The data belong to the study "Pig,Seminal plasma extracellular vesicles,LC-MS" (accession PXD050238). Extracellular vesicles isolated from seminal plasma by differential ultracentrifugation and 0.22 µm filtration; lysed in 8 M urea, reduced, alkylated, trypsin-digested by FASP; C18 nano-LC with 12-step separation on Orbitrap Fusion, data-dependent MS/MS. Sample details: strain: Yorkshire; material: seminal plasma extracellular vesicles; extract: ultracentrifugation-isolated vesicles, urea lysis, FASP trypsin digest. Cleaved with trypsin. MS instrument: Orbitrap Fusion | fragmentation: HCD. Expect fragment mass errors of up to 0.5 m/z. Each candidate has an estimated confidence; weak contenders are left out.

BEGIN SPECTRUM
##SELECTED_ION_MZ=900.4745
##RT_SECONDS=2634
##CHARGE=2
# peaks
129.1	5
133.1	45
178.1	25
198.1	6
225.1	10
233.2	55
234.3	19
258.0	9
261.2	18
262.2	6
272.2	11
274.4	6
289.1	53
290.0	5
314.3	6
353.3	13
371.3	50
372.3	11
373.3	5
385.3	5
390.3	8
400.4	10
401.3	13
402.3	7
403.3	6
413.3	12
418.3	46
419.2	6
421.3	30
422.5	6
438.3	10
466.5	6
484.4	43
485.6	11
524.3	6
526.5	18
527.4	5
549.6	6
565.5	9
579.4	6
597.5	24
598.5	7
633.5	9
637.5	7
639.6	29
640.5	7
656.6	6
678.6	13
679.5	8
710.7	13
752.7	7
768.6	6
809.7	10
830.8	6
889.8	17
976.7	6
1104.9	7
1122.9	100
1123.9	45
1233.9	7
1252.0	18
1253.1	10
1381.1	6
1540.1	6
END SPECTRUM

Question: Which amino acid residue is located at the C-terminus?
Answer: Lysine, written K.

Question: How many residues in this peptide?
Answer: Residue count: 15.

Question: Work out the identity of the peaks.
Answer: [(371.3, "y3"), (484.4, "y4"), (597.5, "y5"), (710.7, "y6"), (809.7, "y7"), (1122.9, "y10"), (1252.0, "y11"), (1540.1, "y13"), (261.2, "b2"), (421.3, "b3"), (549.6, "b4"), (678.6, "b5"), (129.1, "y1-H2O"), (353.3, "y3-H2O"), (466.5, "y4-H2O"), (579.4, "y5-H2O"), (1104.9, "y10-H2O"), (1233.9, "y11-H2O"), (233.2, "a2"), (372.3, "y3+i"), (422.5, "b3+i"), (485.6, "y4+i"), (598.5, "y5+i"), (1123.9, "y10+i"), (1253.1, "y11+i")]

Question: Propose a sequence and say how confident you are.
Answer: FIC[Carbamidomethyl]QEPTDVIIIHSK (confidence 0.99)

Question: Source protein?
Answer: Aminopeptidase (ANPEP, A0A0B8RZR8), residues 107 to 121.